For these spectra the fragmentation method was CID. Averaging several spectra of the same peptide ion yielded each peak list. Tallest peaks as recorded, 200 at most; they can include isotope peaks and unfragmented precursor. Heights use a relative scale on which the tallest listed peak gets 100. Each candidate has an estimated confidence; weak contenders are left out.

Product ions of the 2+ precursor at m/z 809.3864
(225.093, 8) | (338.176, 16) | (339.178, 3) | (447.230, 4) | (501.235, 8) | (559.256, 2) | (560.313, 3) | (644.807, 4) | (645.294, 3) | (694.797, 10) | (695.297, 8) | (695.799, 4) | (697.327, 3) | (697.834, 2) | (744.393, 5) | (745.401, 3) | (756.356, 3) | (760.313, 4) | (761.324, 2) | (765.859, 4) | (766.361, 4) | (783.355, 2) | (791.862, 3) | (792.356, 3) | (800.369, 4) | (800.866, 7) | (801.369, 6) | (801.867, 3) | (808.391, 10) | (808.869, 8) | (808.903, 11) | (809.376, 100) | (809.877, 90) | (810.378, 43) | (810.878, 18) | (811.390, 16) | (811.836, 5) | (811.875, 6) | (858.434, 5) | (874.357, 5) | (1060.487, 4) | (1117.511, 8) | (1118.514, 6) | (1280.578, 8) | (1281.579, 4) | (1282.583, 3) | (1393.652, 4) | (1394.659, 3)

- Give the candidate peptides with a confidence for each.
  SHLYGSDNPSLNWK
Match probability: 99%

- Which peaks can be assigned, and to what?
  b2: 225.093
b3: 338.176
b3 M+1: 339.178
y3: 447.230
b4: 501.235
y10^2: 559.256
y4: 560.313
b6: 645.294
y12^2: 697.327
y12^2 M+1: 697.834
y6: 744.393
y6 M+1: 745.401
b7: 760.313
b7 M+1: 761.324
y13^2: 765.859
y13^2 M+1: 766.361
p-H2O^2: 800.369
p-NH3^2: 800.866
p-NH3^2 M+1: 801.369
p-NH3^2 M+2: 801.867
p^2: 809.376
p^2 M+1: 809.877
p^2 M+2: 810.378
p^2 M+3: 810.878
y7: 858.434
b8: 874.357
y9: 1060.487
y10: 1117.511
y10 M+1: 1118.514
y11: 1280.578
y11 M+1: 1281.579
y11 M+2: 1282.583
y12: 1393.652
y12 M+1: 1394.659

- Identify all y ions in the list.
  y3, y4, y6, y7, y9, y10, y11, y12 and y13.

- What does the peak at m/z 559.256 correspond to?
  Peak m/z 559.256 -> y10^2: the last 10 residues (GSDNPSLNWK), charge 2+.

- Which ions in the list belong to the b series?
  b2, b3, b4, b6, b7 and b8.